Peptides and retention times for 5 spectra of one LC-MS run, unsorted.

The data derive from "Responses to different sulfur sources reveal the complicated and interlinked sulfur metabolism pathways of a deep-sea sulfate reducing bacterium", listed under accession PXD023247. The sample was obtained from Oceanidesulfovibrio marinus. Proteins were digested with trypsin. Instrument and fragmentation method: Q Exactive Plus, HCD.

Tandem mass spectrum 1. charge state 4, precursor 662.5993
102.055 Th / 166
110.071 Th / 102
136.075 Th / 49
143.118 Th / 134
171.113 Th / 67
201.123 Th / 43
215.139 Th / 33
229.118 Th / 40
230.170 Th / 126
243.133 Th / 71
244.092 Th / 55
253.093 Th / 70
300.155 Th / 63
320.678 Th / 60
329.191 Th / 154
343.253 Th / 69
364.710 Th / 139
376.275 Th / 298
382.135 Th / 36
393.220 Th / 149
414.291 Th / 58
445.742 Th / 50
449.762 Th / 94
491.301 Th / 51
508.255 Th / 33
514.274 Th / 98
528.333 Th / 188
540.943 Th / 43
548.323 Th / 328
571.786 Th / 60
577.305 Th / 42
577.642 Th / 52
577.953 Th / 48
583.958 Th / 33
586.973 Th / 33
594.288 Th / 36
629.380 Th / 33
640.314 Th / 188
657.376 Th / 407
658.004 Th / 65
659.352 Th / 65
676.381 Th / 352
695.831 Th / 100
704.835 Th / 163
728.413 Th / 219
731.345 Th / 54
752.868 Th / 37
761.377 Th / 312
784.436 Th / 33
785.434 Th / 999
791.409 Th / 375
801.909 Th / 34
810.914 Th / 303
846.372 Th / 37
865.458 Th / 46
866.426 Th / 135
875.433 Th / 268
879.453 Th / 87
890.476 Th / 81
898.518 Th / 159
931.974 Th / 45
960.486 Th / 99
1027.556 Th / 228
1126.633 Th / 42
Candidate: (tmt)-LANEAGIEVIEHDHVN(deam)QGDK(tmt) (near certain)
Fragment matches: 376.28 y1, 491.30 y2, 548.32 y3, 676.38 y4, 791.41 y5, 890.48 y6, 445.74 y6++, 514.27 y7++, 571.79 y8++, 640.31 y9++, 704.84 y10++, 761.38 y11++, 540.94 y12+++, 875.43 y13++, 583.96 y13+++, 931.97 y14++, 960.49 y15++, 343.25 b1, 414.29 b2, 528.33 b3, 657.38 b4, 728.41 b5, 785.43 b6, 898.52 b7, 1027.56 b8, 1126.63 b9, 879.45 b14++, 658.00 b16+++, 659.35 y4-NH3, 695.83 y10-H2O++, 752.87 y11-NH3++, 866.43 y13-H2O++, 629.38 a4, 143.12 GI-CO internal, 171.11 GI internal, 201.12 EV-CO internal, 215.14 IE-CO internal, 229.12 EV internal, 243.13 IE internal, 244.09 NE internal, 253.09 HD internal, 300.16 GIE internal, 382.14 EHD internal, 102.06 imm E, 110.07 imm H, 230.17 tag ion
tR = 33.4 min

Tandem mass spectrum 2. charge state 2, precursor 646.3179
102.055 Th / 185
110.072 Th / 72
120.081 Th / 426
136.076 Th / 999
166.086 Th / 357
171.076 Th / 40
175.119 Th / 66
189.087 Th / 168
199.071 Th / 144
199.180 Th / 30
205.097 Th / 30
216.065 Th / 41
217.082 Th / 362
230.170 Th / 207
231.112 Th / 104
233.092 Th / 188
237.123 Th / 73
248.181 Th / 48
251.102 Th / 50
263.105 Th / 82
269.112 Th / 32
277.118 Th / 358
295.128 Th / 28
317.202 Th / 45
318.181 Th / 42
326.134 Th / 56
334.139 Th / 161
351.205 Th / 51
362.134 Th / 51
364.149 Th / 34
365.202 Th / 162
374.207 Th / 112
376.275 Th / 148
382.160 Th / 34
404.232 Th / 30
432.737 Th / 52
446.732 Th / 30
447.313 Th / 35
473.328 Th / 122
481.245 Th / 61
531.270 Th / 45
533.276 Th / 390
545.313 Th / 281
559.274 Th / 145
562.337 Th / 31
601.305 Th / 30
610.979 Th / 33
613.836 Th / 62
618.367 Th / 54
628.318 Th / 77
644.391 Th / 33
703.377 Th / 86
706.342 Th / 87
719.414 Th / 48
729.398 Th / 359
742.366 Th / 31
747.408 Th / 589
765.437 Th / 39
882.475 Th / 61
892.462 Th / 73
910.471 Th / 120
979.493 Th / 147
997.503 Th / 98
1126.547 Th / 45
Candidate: (tmt)-SSELTYSEF (near certain)
Fragment matches: 166.09 y1, 295.13 y2, 382.16 y3, 317.20 b1, 404.23 b2, 533.28 b3, 747.41 b5, 910.47 b6, 997.50 b7, 1126.55 b8, 277.12 y2-H2O, 364.15 y3-H2O, 729.40 b5-H2O, 892.46 b6-H2O, 979.49 b7-H2O, 719.41 a5, 882.48 a6, 189.09 SE-CO internal, 199.07 SE-H2O internal, 217.08 SE internal, 233.09 YS-H2O internal, 251.10 YS internal, 102.06 imm E, 120.08 imm F, 136.08 imm Y, 230.17 tag ion
tR = 37.2 min

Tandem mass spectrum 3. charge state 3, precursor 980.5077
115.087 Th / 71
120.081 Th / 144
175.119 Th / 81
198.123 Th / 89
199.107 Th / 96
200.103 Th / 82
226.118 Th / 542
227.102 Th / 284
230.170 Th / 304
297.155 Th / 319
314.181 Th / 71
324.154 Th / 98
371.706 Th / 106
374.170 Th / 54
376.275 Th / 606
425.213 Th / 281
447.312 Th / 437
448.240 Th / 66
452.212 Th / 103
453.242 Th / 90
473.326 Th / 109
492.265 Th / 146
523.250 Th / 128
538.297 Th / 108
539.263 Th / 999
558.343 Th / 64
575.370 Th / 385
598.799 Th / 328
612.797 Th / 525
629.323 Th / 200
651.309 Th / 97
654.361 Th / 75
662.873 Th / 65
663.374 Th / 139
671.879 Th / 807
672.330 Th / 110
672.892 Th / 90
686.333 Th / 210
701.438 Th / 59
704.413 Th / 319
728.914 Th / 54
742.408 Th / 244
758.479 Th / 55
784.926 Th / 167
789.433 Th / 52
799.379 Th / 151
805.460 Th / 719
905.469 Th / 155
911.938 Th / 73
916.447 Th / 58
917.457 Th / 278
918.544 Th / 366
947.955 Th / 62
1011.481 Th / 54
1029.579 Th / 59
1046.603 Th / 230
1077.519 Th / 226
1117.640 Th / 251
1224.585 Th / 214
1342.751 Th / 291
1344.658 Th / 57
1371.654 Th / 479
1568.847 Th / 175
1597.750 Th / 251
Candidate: (tmt)-FN(deam)HLYGDFFPEPQAQLTEQAK(tmt) (near certain)
Fragment matches: 376.28 y1, 447.31 y2, 575.37 y3, 704.41 y4, 805.46 y5, 918.54 y6, 1046.60 y7, 1117.64 y8, 1342.75 y10, 671.88 y10++, 1568.85 y12, 784.93 y12++, 492.27 b2, 629.32 b3, 742.41 b4, 371.71 b4++, 905.47 b5, 453.24 b5++, 1077.52 b7, 539.26 b7++, 1224.59 b8, 612.80 b8++, 1371.65 b9, 686.33 b9++, 1597.75 b11, 799.38 b11++, 911.94 b13++, 1011.48 b15++, 558.34 y3-NH3, 1029.58 y7-NH3, 662.87 y10-H2O++, 198.12 PQ-CO internal, 199.11 PE-CO internal, 200.10 QA internal, 226.12 PQ internal, 227.10 PE internal, 297.16 PQA internal, 324.15 PEP internal, 374.17 FPE internal, 425.21 PQAQ internal, 452.21 PEPQ internal, 523.25 PEPQA internal, 538.30 PQAQL internal, 651.31 PEPQAQ internal, 120.08 imm F, 230.17 tag ion
tR = 50.1 min

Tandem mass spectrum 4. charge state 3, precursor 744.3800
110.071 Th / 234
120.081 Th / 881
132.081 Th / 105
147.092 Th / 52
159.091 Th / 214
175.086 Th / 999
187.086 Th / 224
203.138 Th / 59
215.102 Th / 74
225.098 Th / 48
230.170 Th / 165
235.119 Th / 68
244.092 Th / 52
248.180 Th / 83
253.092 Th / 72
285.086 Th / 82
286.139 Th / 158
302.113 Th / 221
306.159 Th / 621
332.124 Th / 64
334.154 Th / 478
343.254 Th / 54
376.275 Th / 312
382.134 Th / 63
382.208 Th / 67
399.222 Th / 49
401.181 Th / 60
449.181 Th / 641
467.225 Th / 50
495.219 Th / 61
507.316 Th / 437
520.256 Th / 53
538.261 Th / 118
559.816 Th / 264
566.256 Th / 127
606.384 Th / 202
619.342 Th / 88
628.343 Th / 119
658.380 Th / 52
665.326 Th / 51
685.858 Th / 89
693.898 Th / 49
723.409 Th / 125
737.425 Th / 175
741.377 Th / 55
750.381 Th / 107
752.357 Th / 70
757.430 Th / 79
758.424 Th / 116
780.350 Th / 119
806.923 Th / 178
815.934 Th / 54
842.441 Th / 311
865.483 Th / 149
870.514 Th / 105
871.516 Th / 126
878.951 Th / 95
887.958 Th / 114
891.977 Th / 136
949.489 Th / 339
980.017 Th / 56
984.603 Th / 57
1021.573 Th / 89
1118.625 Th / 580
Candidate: FWDVALEDHPGVQMVMK(tmt) (near certain)
Fragment matches: 376.28 y1, 507.32 y2, 606.38 y3, 737.43 y4, 865.48 y5, 1021.57 y7, 1118.63 y8, 559.82 y8++, 628.34 y9++, 685.86 y10++, 750.38 y11++, 806.92 y12++, 842.44 y13++, 891.98 y14++, 949.49 y15++, 334.15 b2, 449.18 b3, 741.38 y11-H2O++, 306.16 a2, 215.10 DV internal, 225.10 DH-CO internal, 235.12 HP internal, 253.09 DH internal, 286.14 DVA internal, 302.11 WD internal, 382.13 EDH internal, 382.21 PGVQ internal, 399.22 DVAL internal, 401.18 WDV internal, 495.22 LEDH internal, 110.07 imm H, 120.08 imm F, 159.09 imm W, 230.17 tag ion
tR = 46.4 min

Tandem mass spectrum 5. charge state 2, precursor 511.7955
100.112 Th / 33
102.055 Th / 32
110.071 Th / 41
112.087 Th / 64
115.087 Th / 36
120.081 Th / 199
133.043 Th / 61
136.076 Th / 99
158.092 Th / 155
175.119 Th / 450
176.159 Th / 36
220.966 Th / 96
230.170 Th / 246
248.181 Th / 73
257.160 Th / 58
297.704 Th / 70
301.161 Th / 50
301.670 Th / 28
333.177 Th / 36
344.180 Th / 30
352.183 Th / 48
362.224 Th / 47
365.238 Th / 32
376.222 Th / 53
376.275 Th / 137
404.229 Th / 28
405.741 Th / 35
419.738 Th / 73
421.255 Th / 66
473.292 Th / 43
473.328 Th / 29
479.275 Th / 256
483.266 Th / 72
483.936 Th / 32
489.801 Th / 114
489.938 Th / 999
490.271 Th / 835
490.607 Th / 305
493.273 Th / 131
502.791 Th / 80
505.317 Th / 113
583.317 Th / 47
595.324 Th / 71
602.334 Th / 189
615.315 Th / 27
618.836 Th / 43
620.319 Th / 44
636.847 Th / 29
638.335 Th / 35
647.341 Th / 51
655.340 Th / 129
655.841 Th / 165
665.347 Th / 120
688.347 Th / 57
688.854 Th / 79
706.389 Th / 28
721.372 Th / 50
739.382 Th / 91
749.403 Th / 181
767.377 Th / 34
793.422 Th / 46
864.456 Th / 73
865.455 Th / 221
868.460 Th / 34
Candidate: (tmt)-SGVEFVR (very likely)
Fragment matches: 175.12 y1, 421.26 y3, 706.39 y6, 473.29 b3, 602.33 b4, 749.40 b5, 158.09 y1-NH3, 257.16 y2-NH3, 404.23 y3-NH3, 502.79 precursor-H2O++, 102.06 imm E, 112.09 imm R-NH3, 120.08 imm F, 230.17 tag ion
tR = 23.4 min